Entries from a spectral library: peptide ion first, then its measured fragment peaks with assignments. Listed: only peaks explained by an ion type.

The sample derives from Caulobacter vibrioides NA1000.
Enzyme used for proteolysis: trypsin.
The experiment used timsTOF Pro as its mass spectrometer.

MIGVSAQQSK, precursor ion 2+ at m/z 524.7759
217.13 | 15.59% (a2),
234.15 | 2.76% (y2),
245.13 | 4.71% (b2),
302.15 | 17.59% (b3),
344.19 | 2.12% (y3-H2O),
362.20 | 7.31% (y3),
490.26 | 7.39% (y4),
544.28 | 2.28% (y5-NH3),
561.30 | 6.27% (y5),
648.33 | 43.16% (y6),
747.40 | 6.63% (y7),
804.42 | 100.00% (y8),
917.50 | 29.25% (y9)
Estimated probability: 99%